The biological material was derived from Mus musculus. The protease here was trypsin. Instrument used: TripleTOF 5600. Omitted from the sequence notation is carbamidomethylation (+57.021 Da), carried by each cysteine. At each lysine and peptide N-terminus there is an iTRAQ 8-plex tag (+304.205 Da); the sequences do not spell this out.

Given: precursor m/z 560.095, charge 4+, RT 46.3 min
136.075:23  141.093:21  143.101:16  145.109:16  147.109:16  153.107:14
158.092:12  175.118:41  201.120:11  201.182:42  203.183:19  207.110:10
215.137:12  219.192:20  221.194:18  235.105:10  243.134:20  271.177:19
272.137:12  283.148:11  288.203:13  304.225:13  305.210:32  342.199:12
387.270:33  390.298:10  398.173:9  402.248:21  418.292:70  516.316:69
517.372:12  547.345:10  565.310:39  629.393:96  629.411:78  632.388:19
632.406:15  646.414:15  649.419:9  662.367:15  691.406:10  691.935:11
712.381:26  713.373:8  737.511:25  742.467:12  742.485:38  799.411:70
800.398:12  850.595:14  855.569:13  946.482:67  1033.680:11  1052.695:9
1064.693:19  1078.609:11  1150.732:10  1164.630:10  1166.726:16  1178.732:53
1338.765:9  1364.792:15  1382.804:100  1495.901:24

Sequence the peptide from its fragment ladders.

A neutral mass of 2236.351 Da follows from the precursor at m/z 560.095 with charge 4+.

y series, read from the C-terminus, beginning at water plus a proton (19.018):
y1 175.118: +156.100 = R
y2 288.203: +113.085 = L/I
y3 387.270: +99.067 = V
y4 516.316: +129.046 = E
y5 629.393: +113.077 = L/I
y6 742.485: +113.092 = L/I
y7 855.569: +113.084 = L/I
Last y -> MH+ (whole peptide): 1381.79 = an unresolved gap

The b ladder begins at 1.007 (a proton) and is read from the N-terminus:
b1 737.511: +736.504 = K(+304.21) with the terminal +304.21
b2 850.595: +113.084 = L/I
b4 1052.695: +202.100 = a mass that would fit T + T
b5 1166.726: +114.031 = N
b7 1382.804: +216.078 = a gap that may be D + T, or E + S (this step gives no order)
b8 1495.901: +113.097 = L/I

Combined: KL(202.100 Da)N(216.078 Da)LLLEVLR. These steps give only the mass of each gap. L is written for L/I.

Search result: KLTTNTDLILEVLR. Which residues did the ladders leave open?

The gap of 202.100 is TT, calculated 202.095.
The gap of 216.078 is TD, calculated 216.075.
The peptide's calculated mass is 2236.362 Da.

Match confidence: 0.99
Marked peaks: y(1)-NH3 at 158.092, y(1) at 175.118, y(2)-NH3 at 271.177, y(2) at 288.203, cleaved tag at 305.210, internal DLI at 342.199, y(3) at 387.270, y(4) at 516.316, y(5) at 629.393, b(1) at 737.511, y(6) at 742.485, b(2) at 850.595, y(7) at 855.569, b(4) at 1052.695, b(5) at 1166.726, b(7)-H2O at 1364.792, b(7) at 1382.804, b(8) at 1495.901